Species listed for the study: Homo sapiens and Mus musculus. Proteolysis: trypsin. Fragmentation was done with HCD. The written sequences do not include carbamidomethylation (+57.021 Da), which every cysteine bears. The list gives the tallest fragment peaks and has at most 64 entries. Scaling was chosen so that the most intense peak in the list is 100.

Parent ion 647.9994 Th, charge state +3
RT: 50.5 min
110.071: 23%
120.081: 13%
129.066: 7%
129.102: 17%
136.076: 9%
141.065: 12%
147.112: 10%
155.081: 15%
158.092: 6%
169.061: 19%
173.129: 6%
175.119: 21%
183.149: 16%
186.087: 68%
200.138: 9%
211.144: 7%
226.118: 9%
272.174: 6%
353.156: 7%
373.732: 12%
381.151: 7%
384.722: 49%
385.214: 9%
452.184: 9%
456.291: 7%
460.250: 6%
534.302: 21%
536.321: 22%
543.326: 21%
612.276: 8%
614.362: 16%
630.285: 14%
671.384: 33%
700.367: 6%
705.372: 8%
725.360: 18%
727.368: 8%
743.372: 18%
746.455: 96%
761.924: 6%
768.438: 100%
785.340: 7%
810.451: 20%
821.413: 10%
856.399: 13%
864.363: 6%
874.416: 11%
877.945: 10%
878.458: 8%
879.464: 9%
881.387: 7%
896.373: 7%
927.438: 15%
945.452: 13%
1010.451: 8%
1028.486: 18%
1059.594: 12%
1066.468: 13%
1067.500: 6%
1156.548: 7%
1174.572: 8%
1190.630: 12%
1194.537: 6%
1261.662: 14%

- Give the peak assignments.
  - y1, 175.119
- y2, 272.174
- y4, 456.291
- y5, 543.326
- y6, 614.362
- y7, 671.384
- y8, 768.438
- y8++, 384.722
- b5, 630.285
- b6, 743.372
- b7, 874.416
- b8, 945.452
- b10, 1174.572
- y1-NH3, 158.092
- y9-NH3, 879.464
- b5-H2O, 612.276
- b6-H2O, 725.360
- b7-H2O, 856.399
- b8-H2O, 927.438
- b9-H2O, 1028.486
- b10-H2O, 1156.548
- int GA, 129.066
- int PG, 155.081
- int LP-CO, 183.149
- int LP, 211.144
- int QP, 226.118
- Imm-H, 110.071
- Imm-Y, 136.076

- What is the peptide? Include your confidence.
  ESIYHIMATQPGASALPR
ID confidence: confident

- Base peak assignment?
  Ion: y8. m/z: 768.438. Corresponds to the last 8 residues (PGASALPR), charge 1+.

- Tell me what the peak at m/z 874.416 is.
  For m/z 874.416, the assignment is b7: the first 7 residues (ESIYHIM), charge 1+.

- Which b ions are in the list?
  b5, b6, b7, b8 and b10.

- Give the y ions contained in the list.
  y1, y2, y4, y5, y6, y7 and y8.